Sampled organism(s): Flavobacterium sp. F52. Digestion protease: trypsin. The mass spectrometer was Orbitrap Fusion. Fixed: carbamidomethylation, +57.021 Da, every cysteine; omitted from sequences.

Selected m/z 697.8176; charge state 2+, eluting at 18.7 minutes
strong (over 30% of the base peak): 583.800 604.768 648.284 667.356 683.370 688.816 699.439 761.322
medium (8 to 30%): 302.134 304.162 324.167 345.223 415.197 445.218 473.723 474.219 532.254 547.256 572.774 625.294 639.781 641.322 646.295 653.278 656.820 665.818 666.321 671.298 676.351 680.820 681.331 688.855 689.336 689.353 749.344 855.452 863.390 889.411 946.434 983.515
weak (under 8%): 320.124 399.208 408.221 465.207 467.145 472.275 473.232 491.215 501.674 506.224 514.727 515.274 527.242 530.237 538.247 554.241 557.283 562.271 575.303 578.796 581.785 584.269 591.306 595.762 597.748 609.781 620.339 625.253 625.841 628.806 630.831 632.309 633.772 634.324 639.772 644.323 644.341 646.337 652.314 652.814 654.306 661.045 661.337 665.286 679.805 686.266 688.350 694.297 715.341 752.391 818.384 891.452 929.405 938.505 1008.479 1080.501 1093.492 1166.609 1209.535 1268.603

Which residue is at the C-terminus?
Arginine (R).

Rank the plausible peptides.
VSDFGKDNPMER
Match confidence: 0.99

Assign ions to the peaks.
b3 (302.134), y2 (304.162), int DFG (320.124), y7 2+ (445.218), y8-NH3 2+ (465.207), y8 2+ (473.723), b5 (506.224), y4 (532.254), y9-H2O 2+ (538.247), y9 2+ (547.256), y10-H2O 2+ (595.762), y10 2+ (604.768), b6 (634.324), y11-NH3 2+ (639.772), y5 (646.295), y11 2+ (648.284), p-H2O 2+ (688.816), b7 (749.344), y6 (761.322), b8 (863.390), y7 (889.411), y8-NH3 (929.405), y8 (946.434), y9 (1093.492)

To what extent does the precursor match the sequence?
m/z calculated: 697.8221. Resulting error: -6.4 ppm.

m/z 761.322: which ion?
Ion: y6. m/z: 761.322. Corresponds to the last 6 residues (DNPMER), charge 1+.

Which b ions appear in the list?
b3, b5, b6, b7 and b8.